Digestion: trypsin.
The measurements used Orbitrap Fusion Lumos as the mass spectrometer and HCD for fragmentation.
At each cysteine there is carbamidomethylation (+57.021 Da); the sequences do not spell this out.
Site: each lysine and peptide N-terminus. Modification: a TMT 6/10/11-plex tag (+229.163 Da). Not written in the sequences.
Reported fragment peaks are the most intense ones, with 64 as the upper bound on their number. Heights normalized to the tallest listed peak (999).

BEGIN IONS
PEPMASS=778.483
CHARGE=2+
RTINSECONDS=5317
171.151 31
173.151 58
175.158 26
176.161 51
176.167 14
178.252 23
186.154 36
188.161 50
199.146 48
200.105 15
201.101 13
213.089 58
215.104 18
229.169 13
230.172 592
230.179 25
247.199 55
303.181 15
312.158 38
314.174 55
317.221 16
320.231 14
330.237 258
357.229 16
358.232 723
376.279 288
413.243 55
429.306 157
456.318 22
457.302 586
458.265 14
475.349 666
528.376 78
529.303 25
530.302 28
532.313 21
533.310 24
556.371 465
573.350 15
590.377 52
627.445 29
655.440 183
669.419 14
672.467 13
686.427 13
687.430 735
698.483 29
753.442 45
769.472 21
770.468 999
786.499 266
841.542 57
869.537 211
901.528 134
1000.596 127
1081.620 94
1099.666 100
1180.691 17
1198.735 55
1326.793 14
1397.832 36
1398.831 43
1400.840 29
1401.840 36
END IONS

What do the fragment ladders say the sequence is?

Precursor: m/z 778.483; charge: 2+; neutral mass: 1554.951 Da.

Starting from water plus a proton (19.018), the y series reads from the C-terminus:
y1 376.279: +357.261 = K(+229.16)
y2 475.349: +99.070 = V
y3 590.377: +115.028 = D
y4 687.430: +97.053 = P
y5 786.499: +99.069 = V
y6 901.528: +115.029 = D
y7 1000.596: +99.068 = V
y8 1099.666: +99.070 = V
y9 1198.735: +99.069 = V
The whole peptide (MH+) lies 357.22 above the last y ion, matching Q with the terminal +229.16

Stepping through the b ions from the N-terminus, beginning from a proton (1.007):
b1 358.232: +357.225 = Q with the terminal +229.16
b2 457.302: +99.070 = V
b3 556.371: +99.069 = V
b4 655.440: +99.069 = V
b5 770.468: +115.028 = D
b6 869.537: +99.069 = V
b8 1081.620: +212.083 = perhaps D + P (order unknown)
b9 1180.691: +99.071 = V
From the final b ion to the full peptide (MH+, water subtracted): 357.26 = K(+229.16)

The peptide that matches is QVVVDVPDVK, with a calculated mass of 1554.939 Da.

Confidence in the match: 99%
Matched peaks:
770.468: b5
687.430: y4
358.232: b1
475.349: y2
230.172: whole tag
457.302: b2
556.371: b3
376.279: y1
786.499: y5
330.237: a1
869.537: b6
655.440: b4
429.306: a2
901.528: y6
1000.596: y7
1099.666: y8
1081.620: b8
528.376: a3
213.089: int PD
841.542: a6
1198.735: y9
413.243: int VVVD
314.174: int VVD
590.377: y3
199.146: int VV
753.442: b5-NH3
312.158: int DVP
171.151: int VV-CO
627.445: a4
769.472: precursor-H2O^2
215.104: int VD
1180.691: b9
573.350: y3-NH3
669.419: y4-H2O